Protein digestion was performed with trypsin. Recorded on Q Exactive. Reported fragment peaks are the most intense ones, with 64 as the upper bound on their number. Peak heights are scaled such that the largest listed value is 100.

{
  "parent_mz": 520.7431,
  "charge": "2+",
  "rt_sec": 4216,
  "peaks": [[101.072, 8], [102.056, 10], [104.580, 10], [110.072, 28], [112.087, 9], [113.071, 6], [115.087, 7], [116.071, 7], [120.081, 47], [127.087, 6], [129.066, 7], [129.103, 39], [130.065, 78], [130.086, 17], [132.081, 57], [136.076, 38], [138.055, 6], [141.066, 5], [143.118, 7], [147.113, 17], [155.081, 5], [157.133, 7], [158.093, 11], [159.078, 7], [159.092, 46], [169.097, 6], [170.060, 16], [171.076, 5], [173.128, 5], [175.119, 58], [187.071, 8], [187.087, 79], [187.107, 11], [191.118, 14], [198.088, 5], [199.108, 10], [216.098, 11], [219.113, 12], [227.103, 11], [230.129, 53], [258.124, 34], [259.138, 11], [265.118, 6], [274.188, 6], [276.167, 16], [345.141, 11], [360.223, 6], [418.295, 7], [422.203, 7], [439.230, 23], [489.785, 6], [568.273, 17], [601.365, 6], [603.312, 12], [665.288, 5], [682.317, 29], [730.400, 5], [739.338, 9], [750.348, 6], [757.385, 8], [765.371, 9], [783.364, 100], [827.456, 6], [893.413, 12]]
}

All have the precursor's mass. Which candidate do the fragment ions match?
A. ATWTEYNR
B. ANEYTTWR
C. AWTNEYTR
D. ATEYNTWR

Option C, AWTNEYTR.

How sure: near certain, 99%
Peak assignments: E immonium (102.056) | R-NH3 immonium (112.087) | Y immonium (136.076) | y1-NH3 (158.093) | W immonium (159.092) | y1 (175.119) | a2 (230.129) | b2 (258.124) | y2-NH3 (259.138) | y2 (276.167) | internal TNE (345.141) | y3-NH3 (422.203) | y3 (439.230) | y4 (568.273) | y5-NH3 (665.288) | y5 (682.317) | y6 (783.364)